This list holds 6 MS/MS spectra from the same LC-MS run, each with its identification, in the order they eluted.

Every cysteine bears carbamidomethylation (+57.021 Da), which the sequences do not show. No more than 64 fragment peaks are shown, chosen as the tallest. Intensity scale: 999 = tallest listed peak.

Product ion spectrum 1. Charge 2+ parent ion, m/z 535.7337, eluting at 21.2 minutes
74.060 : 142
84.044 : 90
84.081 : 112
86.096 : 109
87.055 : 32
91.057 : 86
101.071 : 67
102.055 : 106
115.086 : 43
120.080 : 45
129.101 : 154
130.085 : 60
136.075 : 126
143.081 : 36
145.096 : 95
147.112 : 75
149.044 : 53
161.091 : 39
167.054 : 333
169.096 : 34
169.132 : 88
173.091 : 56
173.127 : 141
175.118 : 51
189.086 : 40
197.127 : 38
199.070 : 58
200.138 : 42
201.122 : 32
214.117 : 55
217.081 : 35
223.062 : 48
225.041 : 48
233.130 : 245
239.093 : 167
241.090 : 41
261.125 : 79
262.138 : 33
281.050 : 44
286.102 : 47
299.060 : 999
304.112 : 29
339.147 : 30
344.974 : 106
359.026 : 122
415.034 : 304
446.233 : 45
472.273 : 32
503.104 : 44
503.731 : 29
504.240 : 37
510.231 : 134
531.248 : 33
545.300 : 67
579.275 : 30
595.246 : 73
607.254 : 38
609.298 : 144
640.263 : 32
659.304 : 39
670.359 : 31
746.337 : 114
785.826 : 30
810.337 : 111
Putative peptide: M[Oxidation]LSQSDM[Oxidation]AR (confidence 0.90)
Error: -0.4 ppm; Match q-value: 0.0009; Source protein: Programmed cell death protein 4 (pdcd4a, A0A671X7B3); Organism: Sparus aurata
Peak labels: 84.044 is immonium Q-NH3, 86.096 is immonium L/I, 101.071 is immonium Q, 175.118 is y1, 197.127 is b2-CH4SO, 233.130 is a2, 261.125 is b2, 503.731 is p-CH4SO 2+, 595.246 is y5, 810.337 is y7

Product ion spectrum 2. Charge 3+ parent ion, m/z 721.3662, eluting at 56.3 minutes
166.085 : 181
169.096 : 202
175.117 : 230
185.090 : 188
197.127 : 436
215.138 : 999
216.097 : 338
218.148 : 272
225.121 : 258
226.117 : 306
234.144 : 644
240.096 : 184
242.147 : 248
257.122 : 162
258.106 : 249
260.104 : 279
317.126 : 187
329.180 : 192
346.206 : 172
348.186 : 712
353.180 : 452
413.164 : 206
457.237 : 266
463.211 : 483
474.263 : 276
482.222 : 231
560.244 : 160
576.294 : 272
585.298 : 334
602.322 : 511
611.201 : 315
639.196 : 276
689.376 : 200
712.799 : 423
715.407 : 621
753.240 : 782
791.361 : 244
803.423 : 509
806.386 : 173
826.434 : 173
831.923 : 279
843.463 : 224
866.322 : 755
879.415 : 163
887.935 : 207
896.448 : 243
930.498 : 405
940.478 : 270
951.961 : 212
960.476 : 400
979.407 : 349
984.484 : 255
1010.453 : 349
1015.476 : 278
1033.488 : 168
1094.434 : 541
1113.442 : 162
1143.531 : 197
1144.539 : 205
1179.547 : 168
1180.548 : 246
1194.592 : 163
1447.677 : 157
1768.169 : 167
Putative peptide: ELQEYRVDQASQLQQQAK (confidence 0.99)
Error: +0.2 ppm; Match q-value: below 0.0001; Source protein: Uveal autoantigen with coiled-coil domains and ankyrin repeats (UACA, A0A671TN14); Organism: Sparus aurata
Peak labels: 215.138 is a2, 218.148 is y2, 225.121 is b2-H2O, 329.180 is y3-NH3, 346.206 is y3, 353.180 is b3-H2O, 457.237 is y4-NH3, 474.263 is y4, 482.222 is b4-H2O, 585.298 is y5-NH3, 602.322 is y5, 715.407 is y6, 826.434 is y7-NH3, 831.923 is y14 2+, 843.463 is y7, 887.935 is y15-NH3 2+, 896.448 is y15 2+, 930.498 is y8, 951.961 is y16-NH3 2+, 960.476 is y16 2+, 1015.476 is b8-H2O, 1033.488 is b8, 1143.531 is b9-H2O, 1144.539 is b9-H2O iso1, 1447.677 is b12

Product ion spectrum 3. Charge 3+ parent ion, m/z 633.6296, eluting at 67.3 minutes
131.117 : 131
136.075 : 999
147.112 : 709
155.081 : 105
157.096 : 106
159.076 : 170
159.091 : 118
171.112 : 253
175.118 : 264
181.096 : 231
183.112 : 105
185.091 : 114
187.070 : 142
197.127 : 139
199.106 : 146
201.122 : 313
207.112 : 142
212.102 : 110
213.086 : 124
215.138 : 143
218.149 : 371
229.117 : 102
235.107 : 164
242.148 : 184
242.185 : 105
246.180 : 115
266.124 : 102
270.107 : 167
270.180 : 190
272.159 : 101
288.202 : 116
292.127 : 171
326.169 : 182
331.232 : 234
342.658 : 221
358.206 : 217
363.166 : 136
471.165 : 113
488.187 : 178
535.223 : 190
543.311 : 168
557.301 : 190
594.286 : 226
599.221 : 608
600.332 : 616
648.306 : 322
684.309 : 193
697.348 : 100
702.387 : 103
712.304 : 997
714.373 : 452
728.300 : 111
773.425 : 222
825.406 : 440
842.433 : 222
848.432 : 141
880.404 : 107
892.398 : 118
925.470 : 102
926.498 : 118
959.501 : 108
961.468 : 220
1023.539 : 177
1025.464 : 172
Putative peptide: GEM[Oxidation]HQIPTM[Oxidation]QNGPDLAK (confidence 0.99)
Error: +0.4 ppm; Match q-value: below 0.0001; Source protein: Branched-chain-amino-acid aminotransferase (BCAT2, A0A671XD21); Organism: Sparus aurata
Peak labels: 147.112 is y1, 155.081 is int GP, 159.076 is a2, 171.112 is int PT-CO, 181.096 is int PT-H2O, 185.091 is int PD-CO, 187.070 is b2, 199.106 is int PT, 201.122 is y2-NH3, 213.086 is int PD, 218.149 is y2, 229.117 is int DL, 242.148 is int QI, 266.124 is int HQ, 270.107 is b3-CH4SO, 272.159 is y5 2+, 326.169 is int PDL, 331.232 is y3, 471.165 is b4, 535.223 is b5-CH4SO, 543.311 is y5, 594.286 is y11 2+, 599.221 is b5, 600.332 is y6, 648.306 is b6-CH4SO, 684.309 is a6, 697.348 is y7-NH3, 712.304 is b6, 714.373 is y7, 825.406 is y8-NH3, 842.433 is y8, 892.398 is b8-H2O, 925.470 is y9-CH4SO

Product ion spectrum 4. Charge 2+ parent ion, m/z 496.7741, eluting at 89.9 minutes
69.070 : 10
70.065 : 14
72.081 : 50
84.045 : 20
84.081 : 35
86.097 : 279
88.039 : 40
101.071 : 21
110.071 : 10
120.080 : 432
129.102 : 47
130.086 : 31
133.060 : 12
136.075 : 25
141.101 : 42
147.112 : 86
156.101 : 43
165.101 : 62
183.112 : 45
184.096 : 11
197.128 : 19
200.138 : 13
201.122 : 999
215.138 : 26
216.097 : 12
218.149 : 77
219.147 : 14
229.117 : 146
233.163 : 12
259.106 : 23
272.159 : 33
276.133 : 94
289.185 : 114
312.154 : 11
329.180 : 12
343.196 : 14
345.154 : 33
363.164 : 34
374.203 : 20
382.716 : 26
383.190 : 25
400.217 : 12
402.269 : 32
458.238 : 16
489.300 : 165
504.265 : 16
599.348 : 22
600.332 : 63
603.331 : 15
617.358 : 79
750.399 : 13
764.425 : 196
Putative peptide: TVAAFGGELK (confidence 0.90)
Error: -0.2 ppm; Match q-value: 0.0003; Source protein: Bile salt export pump (ABCB11, A0A671Y7U9); Organism: Sparus aurata
Peak labels: 72.081 is immonium V, 84.045 is immonium E-H2O, 84.081 is immonium K-NH3, 86.097 is immonium L/I, 120.080 is immonium F, 129.102 is y1-H2O, 130.086 is y1-NH3, 147.112 is y1, 183.112 is b2-H2O, 201.122 is b2, 272.159 is b3, 276.133 is int AFG, 343.196 is b4

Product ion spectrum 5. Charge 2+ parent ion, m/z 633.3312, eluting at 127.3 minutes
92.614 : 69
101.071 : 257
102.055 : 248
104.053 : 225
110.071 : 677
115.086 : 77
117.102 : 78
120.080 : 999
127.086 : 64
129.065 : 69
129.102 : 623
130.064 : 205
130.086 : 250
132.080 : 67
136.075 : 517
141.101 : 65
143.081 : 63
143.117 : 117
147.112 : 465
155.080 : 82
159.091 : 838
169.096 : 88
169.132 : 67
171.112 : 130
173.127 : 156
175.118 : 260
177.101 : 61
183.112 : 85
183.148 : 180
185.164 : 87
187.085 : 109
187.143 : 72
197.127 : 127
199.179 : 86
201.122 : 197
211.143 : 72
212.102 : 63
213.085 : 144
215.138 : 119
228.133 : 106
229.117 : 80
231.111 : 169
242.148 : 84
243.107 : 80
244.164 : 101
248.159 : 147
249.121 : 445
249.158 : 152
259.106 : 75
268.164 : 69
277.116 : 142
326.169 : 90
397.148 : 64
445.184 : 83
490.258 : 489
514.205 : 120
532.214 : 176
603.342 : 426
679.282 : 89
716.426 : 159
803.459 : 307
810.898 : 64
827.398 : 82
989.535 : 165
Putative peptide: EFWSLLGGQTK (confidence 0.99)
Error: +2.1 ppm; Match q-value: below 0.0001; Source protein: Supervillin d (svild, A0A671UP99); Organism: Sparus aurata
Peak labels: 101.071 is immonium Q, 102.055 is a1, 120.080 is immonium F, 129.102 is y1-H2O, 130.086 is y1-NH3, 143.117 is int LG-CO, 147.112 is y1, 159.091 is immonium W, 171.112 is int LG, 173.127 is int SL-CO, 183.112 is int SL-H2O, 201.122 is int SL, 228.133 is int LGG, 243.107 is int GGQ, 248.159 is y2, 249.121 is a2, 259.106 is b2-H2O, 277.116 is b2, 445.184 is b3-H2O, 490.258 is y5, 532.214 is b4-H2O, 603.342 is y6, 716.426 is y7, 803.459 is y8, 989.535 is y9

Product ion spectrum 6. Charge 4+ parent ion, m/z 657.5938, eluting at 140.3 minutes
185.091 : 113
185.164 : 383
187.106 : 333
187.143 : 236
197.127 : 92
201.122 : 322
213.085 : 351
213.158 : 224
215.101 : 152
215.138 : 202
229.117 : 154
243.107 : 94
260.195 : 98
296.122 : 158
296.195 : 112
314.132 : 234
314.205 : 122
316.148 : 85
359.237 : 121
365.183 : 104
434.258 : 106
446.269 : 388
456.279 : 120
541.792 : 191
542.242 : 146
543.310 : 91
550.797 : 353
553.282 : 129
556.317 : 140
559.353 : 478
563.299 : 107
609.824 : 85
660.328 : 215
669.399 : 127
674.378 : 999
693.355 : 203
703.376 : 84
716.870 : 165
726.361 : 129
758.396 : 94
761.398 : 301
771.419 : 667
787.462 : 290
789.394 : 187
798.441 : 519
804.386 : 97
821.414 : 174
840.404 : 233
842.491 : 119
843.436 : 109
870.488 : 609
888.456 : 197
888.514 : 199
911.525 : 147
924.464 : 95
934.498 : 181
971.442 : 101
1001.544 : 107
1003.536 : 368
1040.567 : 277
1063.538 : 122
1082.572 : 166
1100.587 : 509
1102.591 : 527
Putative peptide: DVIGIAHHPHQNLIGTYSEDGLLK (confidence 0.90)
Error: -1.6 ppm; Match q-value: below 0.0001; Source protein: WD40 repeat-containing protein SMU1 (SMU1, A0A671UDJ6); Organism: Sparus aurata
Peak labels: 187.106 is a2, 187.143 is y3 2+, 215.101 is b2, 260.195 is y2, 660.328 is b12 2+, 716.870 is b13 2+, 761.398 is y7, 843.436 is b8, 924.464 is y8
Likely interfering peptide: KLDVSIDVPDTLDLSALR (3+), giving 359.237 is y3, 446.269 is y4, 456.279 is b4, 543.310 is b5, 559.353 is y5, 674.378 is y6, 771.419 is b7, 787.462 is y7, 870.488 is b8, 888.514 is y8, 1003.536 is y9, 1082.572 is b10, 1100.587 is y10

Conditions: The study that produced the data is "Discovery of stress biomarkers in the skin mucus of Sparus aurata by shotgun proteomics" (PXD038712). Sample source (organism): Sparus aurata. Experimental condition: material: skin mucus; treatment: hypoxia. Peptides were generated by digestion with trypsin. MS instrument: Q Exactive.